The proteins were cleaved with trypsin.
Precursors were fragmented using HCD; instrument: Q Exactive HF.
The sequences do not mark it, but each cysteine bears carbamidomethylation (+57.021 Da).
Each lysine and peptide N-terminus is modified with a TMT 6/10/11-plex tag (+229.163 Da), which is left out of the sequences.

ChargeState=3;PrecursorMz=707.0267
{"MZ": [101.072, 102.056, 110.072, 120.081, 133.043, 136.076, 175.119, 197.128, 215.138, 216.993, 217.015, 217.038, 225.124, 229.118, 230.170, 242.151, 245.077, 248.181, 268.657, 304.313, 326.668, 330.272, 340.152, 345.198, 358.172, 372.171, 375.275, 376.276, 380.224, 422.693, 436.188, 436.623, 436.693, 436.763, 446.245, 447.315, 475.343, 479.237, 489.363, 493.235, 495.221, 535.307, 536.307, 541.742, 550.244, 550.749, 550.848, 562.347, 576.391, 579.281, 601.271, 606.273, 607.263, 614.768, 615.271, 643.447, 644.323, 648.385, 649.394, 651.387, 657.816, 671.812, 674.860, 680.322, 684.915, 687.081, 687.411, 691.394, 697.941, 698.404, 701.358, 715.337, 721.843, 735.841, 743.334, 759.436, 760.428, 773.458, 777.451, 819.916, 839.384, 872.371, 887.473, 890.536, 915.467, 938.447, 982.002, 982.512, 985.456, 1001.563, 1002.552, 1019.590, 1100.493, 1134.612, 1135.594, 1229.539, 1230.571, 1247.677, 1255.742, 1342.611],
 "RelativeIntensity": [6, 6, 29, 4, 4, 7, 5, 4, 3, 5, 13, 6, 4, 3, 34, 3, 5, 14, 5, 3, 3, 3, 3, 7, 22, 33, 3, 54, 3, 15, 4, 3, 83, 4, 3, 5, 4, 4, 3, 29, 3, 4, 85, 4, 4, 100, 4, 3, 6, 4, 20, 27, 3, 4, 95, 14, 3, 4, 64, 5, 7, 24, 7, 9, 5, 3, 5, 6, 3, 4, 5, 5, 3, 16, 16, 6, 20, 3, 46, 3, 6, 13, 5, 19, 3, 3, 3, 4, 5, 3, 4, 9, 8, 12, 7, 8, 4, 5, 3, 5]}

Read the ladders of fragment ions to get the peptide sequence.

The precursor's neutral mass is 2118.058 Da, given m/z 707.0267 and charge 3+.

The y-ion series, read from the C-terminus, with a start of 19.018 (water plus a proton):
y1 376.276: +357.258 = K(+229.16)
y2 536.307: +160.031 = C(+57.02)
y3 649.394: +113.087 = L/I
y4 777.451: +128.057 = Q
y5 890.536: +113.085 = L/I
y7 1134.612: +244.076 = a gap (could be D + E, or M(+15.99) + P, in either order)
y8 1247.677: +113.065 = L/I
MH+ exceeds the last y ion by 871.39, corresponding to a gap, left open

b series, reading in from the N-terminus, initial value a proton (1.007):
b1 345.198: +344.191 = D with the terminal +229.16
b2 446.245: +101.047 = T
b3 606.273: +160.028 = C(+57.02)
b4 743.334: +137.061 = H
b5 872.371: +129.037 = E
b6 985.456: +113.085 = L/I
b7 1100.493: +115.037 = D
b8 1229.539: +129.046 = E
b9 1342.611: +113.072 = L/I

It matches DTCHELDELQLCK, which is 2118.049 Da by calculation. The steps do not tell L from I, so the letters chosen there are not shown by the ladders.

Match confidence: 0.99
Marked peaks: 376.276 [y_1], 536.307 [y_2], 268.657 [y_2^2+], 649.394 [y_3], 777.451 [y_4], 890.536 [y_5], 1134.612 [y_7], 1247.677 [y_8], 345.198 [b_1], 446.245 [b_2], 606.273 [b_3], 743.334 [b_4], 372.171 [b_4^2+], 872.371 [b_5], 436.693 [b_5^2+], 985.456 [b_6], 493.235 [b_6^2+], 1100.493 [b_7], 550.749 [b_7^2+], 1229.539 [b_8], 615.271 [b_8^2+], 1342.611 [b_9], 671.812 [b_9^2+], 735.841 [b_10^2+], 759.436 [y_4-H2O], 760.428 [y_4-NH3], 1001.563 [y_6-H2O], 1002.552 [y_6-NH3], 541.742 [b_7-H2O^2+], 715.337 [a_4], 229.118 [internal LD], 242.151 [internal LQ], 245.077 [internal DE], 495.221 [internal HELD], 101.072 [immonium Q], 102.056 [immonium E], 110.072 [immonium H], 133.043 [immonium C(cam)], 230.170 [cleaved tag]